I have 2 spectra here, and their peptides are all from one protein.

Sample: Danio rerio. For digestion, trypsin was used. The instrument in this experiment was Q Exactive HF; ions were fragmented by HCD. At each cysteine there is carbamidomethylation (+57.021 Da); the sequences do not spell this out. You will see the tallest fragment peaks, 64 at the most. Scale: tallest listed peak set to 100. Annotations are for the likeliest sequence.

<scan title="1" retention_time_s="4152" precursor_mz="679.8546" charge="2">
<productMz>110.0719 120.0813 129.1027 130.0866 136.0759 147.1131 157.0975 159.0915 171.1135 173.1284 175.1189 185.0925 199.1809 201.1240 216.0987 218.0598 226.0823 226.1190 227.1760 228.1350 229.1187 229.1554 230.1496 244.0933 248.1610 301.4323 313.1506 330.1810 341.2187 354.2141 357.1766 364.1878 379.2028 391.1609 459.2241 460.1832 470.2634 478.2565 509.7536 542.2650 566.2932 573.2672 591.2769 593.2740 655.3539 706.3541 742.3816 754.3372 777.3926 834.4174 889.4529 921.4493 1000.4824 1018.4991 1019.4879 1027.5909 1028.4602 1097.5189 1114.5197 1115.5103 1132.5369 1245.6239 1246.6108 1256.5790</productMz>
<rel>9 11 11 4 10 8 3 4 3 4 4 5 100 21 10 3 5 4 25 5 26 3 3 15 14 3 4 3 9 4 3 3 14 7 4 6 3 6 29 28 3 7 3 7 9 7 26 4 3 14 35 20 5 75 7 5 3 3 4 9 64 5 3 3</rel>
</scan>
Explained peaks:
- y1, 147.1131
- y2, 248.1610
- y3, 379.2028
- y4, 542.2650
- y5, 655.3539
- y6, 742.3816
- y7, 889.4529
- y8, 1018.4991
- y8(2+), 509.7536
- y9, 1132.5369
- y10, 1245.6239
- b2, 227.1760
- b3, 341.2187
- b4, 470.2634
- y1-H2O, 129.1027
- y1-NH3, 130.0866
- y2-H2O, 230.1496
- y8-H2O, 1000.4824
- y9-H2O, 1114.5197
- y9-NH3, 1115.5103
- a2, 199.1809
- int SI-CO, 173.1284
- int SI, 201.1240
- int NE-CO, 216.0987
- int NE-H2O, 226.0823
- int IN, 228.1350
- int NE, 244.0933
- int INE, 357.1766
- int SIY, 364.1878
- int NEF, 391.1609
- F immonium, 120.0813
- Y immonium, 136.0759
Peptide call: LINEFSIYMTK [0.99]
Looks chimeric with: DLLPSGAIDAMTR, charge 2, m/z 680.35; its peaks: y1 175.1189, b2 229.1187, y5 593.2740, y6 706.3541, y7 777.3926, y8 834.4174, y9 921.4493

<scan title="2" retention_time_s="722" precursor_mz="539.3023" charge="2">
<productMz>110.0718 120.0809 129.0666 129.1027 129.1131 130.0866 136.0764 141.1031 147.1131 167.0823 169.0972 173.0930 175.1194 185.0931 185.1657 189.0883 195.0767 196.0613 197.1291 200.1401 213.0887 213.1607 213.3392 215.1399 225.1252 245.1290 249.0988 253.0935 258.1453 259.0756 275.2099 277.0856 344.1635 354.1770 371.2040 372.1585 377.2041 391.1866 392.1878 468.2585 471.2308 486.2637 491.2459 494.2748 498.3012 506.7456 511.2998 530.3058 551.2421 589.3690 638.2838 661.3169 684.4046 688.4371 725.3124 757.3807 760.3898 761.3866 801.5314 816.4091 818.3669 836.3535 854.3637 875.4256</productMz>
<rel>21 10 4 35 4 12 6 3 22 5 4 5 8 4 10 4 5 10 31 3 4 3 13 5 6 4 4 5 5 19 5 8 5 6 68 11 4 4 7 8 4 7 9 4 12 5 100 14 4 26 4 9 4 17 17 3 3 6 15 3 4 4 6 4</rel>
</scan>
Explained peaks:
- y1, 147.1131
- y2, 275.2099
- y5, 589.3690
- y6, 688.4371
- b2, 277.0856
- y1-H2O, 129.1027
- y1-NH3, 130.0866
- b2-CH4SO, 213.0887
- b2-H2O, 259.0756
- b3-H2O, 372.1585
- b4-H2O, 471.2308
Peptide call: EM[+15.9949]LVSNLKK [0.99]

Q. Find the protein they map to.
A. Aspartate aminotransferase, mitochondrial (got2a, Q7SYK7).

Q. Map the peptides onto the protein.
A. EMLVSNLKK (354-362), LINEFSIYMTK (392-402).

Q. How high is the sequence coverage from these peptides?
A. They account for 20 of the protein's 428 residues (5%).